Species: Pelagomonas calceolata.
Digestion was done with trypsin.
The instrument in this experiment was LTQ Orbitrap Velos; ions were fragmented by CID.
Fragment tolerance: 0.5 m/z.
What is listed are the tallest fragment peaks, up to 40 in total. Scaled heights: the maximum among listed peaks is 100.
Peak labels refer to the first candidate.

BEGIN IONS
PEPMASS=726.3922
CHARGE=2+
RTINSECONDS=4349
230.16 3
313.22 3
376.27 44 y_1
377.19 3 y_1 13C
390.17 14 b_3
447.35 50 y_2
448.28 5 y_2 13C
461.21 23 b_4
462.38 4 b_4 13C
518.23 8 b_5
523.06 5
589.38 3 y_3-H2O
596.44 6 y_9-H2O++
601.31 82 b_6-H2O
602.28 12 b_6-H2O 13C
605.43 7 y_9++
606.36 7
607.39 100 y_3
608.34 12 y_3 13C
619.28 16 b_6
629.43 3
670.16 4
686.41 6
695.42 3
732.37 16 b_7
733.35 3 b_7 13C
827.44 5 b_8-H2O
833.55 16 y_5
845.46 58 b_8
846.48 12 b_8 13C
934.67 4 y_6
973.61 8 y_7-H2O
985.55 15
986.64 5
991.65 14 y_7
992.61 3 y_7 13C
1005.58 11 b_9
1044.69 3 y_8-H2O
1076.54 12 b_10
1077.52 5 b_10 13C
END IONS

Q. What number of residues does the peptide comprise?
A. Number of residues: 11.

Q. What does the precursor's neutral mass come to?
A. Mass (neutral) 1450.770 Da, computed as (m/z − 1.00728) × 2.

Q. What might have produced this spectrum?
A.
1) [Acetyl]-AEFAGTLLC[Carbamidomethyl]AK[TMT6plex], 99%

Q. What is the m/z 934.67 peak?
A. The peak at m/z 934.67 is the ion y_6, which here means the last 6 residues (TLLCAK), charge 1+.

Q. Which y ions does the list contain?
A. y1, y2, y3, y5, y6, y7 and y9.

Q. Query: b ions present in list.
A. b3, b4, b5, b6, b7, b8, b9 and b10.

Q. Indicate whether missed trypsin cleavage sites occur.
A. No.